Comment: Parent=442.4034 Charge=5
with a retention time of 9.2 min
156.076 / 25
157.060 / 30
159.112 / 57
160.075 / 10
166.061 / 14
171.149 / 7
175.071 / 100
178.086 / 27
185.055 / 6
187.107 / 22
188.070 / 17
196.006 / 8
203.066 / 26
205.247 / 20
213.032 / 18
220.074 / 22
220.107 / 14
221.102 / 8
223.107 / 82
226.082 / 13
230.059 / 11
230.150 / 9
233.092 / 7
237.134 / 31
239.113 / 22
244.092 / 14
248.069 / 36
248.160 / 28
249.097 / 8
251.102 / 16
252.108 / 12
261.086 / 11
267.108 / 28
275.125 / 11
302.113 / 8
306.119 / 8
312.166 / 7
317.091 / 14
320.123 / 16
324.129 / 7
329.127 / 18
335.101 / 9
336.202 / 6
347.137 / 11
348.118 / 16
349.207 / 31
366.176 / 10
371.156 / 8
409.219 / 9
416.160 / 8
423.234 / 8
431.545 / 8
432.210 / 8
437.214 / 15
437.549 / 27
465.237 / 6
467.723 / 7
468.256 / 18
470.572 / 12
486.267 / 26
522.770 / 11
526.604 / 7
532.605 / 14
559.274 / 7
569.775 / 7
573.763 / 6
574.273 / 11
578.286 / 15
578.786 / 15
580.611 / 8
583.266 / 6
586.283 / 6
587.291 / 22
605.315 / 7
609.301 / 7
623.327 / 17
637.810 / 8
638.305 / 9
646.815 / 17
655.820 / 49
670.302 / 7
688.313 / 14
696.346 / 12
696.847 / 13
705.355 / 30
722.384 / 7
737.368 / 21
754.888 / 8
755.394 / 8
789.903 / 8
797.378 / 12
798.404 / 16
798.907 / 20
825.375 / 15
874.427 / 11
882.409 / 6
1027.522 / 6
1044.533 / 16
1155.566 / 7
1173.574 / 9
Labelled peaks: 248.160 [y2 +TK], 349.207 [y3 +T], 486.267 [y4 +H], 623.327 [y5 +H], 312.166 [y5^2], 737.368 [y6 +N], 874.427 [y7 +H], 1044.533 [y9 +GL], 522.770 [y9^2], 1173.574 [y10 +E], 587.291 [y10^2], 655.820 [y11^2 +H], 437.549 [y11^3], 705.355 [y12^2 +V], 470.572 [y12^3], 754.888 [y13^2 +V], 798.404 [y14^2 +S], 532.605 [y14^3], 203.066 [b2 +N[+0.9840]S], 230.150 [y2-18], 468.256 [y4-18], 605.315 [y5-18], 1155.566 [y10-18], 578.286 [y10-18^2], 646.815 [y11-18^2], 696.346 [y12-18^2], 696.847 [y12-17^2], 185.055 [b2-18], 348.118 [b3-18], 175.071 [a2], 306.119 [internal HEG-18], 317.091 [internal SC[+57.0215]S-18], 324.129 [internal HEG], 329.127 [internal C[+57.0215]SV-18], 335.101 [internal SC[+57.0215]S], 336.202 [internal VVH], 347.137 [internal C[+57.0215]SV], 366.176 [internal VHE], 423.234 [internal SVVH], 437.214 [internal HEGL], 578.786 [y10-18^2 iso1], 755.394 [y13^2 iso1], 798.907 [y14^2 iso1]
Candidate peptides: {"N[+0.9840]SYSC[+57.0215]SVVHEGLHNHHTTK": "95%"}
PTMs: deamidation on N1 and carbamidomethylation on C5
Intensity explained: 47%
Bonds covered: 13 of 18
Measured neutral mass: 2206.981 Da
Order not shown by the fragments: N1-S2, Y3-C5, G11-L12, T18-K19

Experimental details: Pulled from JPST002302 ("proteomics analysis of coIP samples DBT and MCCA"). Species of origin: Mus musculus. Sample details: treatment: anti-MCCA antibody pull-down. Proteins were digested with trypsin. Mass spectrometer Q Exactive, fragmentation HCD.